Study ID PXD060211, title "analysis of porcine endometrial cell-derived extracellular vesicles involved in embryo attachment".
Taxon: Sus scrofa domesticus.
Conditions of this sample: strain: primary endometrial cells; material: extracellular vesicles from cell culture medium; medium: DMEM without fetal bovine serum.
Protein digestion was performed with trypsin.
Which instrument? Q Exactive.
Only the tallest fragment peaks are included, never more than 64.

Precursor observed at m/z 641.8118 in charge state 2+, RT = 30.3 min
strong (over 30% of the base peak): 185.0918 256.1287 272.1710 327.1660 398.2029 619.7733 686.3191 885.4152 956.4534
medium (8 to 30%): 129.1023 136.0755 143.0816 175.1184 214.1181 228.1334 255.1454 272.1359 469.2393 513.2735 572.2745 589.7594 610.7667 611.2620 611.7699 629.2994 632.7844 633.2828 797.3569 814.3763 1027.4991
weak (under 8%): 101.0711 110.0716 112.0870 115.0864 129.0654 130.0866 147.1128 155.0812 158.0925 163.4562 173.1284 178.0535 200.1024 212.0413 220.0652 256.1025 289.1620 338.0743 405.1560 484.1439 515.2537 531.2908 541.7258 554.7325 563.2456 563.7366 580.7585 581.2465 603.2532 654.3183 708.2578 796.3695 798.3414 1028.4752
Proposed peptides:
#1 (+42.01)-AAAAAAQGGGGGEPR (99%)
PTMs: acetylation on the N-terminus | Chemical formula: C51H83N19O20 | Calculated mass: 1281.6062 Da | Intensity explained: 67% | Bond coverage: 11 of 14 | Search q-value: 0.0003 | Order not shown by the fragments: A1-A2, G11-E13
Ions assigned: 175.1184 (y1) | 272.1710 (y2) | 515.2537 (y5) | 572.2745 (y6) | 629.2994 (y7) | 686.3191 (y8) | 814.3763 (y9) | 885.4152 (y10) | 956.4534 (y11) | 185.0918 (b2) | 256.1287 (b3) | 327.1660 (b4) | 398.2029 (b5) | 469.2393 (b6) | 654.3183 (b8) | 158.0925 (y1-NH3) | 255.1454 (y2-NH3) | 796.3695 (y9-H2O) | 797.3569 (y9-NH3) | 228.1334 (a3) | 115.0864 (int(AA-CO)) | 143.0816 (int(AA)) | 200.1024 (int(AQ)) | 214.1181 (int(AAA)) | 101.0711 (immonium Q) | 112.0870 (immonium R-NH3)